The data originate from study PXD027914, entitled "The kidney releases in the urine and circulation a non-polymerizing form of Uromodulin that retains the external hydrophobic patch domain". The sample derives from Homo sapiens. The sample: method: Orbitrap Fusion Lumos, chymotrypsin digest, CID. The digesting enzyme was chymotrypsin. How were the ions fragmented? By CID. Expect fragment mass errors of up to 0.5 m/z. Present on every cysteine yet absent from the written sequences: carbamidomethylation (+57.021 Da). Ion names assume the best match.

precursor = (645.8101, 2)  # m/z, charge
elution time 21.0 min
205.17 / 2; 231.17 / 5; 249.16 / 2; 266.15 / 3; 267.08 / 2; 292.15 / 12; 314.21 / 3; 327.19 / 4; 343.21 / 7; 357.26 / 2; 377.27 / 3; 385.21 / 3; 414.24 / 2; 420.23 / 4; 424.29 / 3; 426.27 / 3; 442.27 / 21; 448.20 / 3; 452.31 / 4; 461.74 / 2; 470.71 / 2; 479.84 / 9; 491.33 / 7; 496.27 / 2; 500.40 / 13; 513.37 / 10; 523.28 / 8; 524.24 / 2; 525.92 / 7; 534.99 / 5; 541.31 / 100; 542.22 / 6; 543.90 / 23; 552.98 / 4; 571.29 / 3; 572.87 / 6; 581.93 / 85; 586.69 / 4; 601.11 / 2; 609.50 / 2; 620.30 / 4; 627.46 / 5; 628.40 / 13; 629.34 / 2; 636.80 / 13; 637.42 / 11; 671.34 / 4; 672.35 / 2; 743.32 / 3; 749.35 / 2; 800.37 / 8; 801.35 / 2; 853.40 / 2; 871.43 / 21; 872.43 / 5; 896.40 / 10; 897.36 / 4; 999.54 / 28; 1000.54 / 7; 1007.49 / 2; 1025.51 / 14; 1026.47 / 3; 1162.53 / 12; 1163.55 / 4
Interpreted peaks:
- y_9^2, 581.93
- b_8, 999.54
- b_9^2, 543.90
- b_7, 871.43
- y_8, 1025.51
- b_8^2, 500.40
- prec-18^2, 636.80
- y_9, 1162.53
- y_2, 292.15
- y_7, 896.40
- y_8^2, 513.37
- b_6, 800.37
- y_4, 491.33
- b_8+i, 1000.54
- b_7+i, 872.43
- y_5, 620.30
- y_7+i, 897.36
- b_5, 671.34
- y_9+i, 1163.55
- y_3, 420.23
- y_8+i, 1026.47
- b_3-18, 377.27
- b_2, 266.15
- y_8-18, 1007.49
- b_7-18, 853.40
- y_6, 749.35
- b_6+i, 801.35
- y_1, 205.17
- b_2-17, 249.16
ID: KHEFEEAKSW, probability 99%
Formula: C59H83N15O18
Calculated mass: 1289.6041 Da
Matched intensity: 54%
Cleavages seen: 9 of 9
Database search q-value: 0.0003
Taxon: Homo sapiens
Order taken from the database: none